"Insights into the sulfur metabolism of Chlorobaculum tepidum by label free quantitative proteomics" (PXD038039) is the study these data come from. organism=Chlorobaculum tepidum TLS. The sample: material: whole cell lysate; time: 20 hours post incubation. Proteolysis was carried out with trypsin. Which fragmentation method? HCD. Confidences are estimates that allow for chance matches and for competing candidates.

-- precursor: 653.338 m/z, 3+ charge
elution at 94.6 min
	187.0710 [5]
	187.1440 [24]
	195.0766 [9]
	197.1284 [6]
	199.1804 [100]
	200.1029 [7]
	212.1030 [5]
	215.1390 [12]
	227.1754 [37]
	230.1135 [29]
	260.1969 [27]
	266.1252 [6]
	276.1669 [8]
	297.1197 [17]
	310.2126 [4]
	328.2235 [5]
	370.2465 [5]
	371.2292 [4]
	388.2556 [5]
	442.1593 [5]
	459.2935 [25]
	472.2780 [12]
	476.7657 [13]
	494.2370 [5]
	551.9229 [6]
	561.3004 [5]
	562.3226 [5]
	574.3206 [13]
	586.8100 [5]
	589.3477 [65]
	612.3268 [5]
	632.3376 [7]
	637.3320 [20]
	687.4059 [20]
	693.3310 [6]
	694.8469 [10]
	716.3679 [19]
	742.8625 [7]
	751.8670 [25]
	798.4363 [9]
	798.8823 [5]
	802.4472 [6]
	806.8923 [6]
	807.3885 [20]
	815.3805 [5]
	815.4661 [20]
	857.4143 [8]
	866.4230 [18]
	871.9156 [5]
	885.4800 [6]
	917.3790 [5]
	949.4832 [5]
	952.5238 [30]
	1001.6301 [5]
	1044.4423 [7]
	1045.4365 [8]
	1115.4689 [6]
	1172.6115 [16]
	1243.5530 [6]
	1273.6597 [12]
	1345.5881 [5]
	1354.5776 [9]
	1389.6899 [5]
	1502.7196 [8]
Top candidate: LLTQNDTGYHQLDAQLK
Match confidence: 99%
Elemental formula: C85H136N24O29; Share of listed intensity explained: 69%; Bond coverage: 13 of 16; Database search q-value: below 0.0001; Protein: Peptidyl-prolyl cis-trans isomerase, PpiC-type (CT0203, Q8KFW7); Taxon: Chlorobaculum tepidum; Order taken from the database: G8-Y9, L16-K17
Fragment annotation: y2 at 260.1969, y3 at 388.2556, y4 at 459.2935, y5 at 574.3206, y6 at 687.4059, y7 at 815.4661, y8 at 952.5238, y8(2+) at 476.7657, y10 at 1172.6115, y10(2+) at 586.8100, y11 at 1273.6597, y11(2+) at 637.3320, y12(2+) at 694.8469, y13 at 1502.7196, y13(2+) at 751.8670, y15(2+) at 866.4230, b2 at 227.1754, b3 at 328.2235, y3-H2O at 370.2465, y3-NH3 at 371.2292, y7-NH3 at 798.4363, y13-H2O(2+) at 742.8625, y14-H2O(2+) at 806.8923, y14-NH3(2+) at 807.3885, y15-H2O(2+) at 857.4143, b3-H2O at 310.2126, a2 at 199.1804, int(DA) at 187.0710, int(LT-CO) at 187.1440, int(LT-H2O) at 197.1284, int(AQ) at 200.1029, int(TQ-H2O) at 212.1030, int(LT) at 215.1390, int(TQ) at 230.1135, int(HQ) at 266.1252, int(HQLD) at 494.2370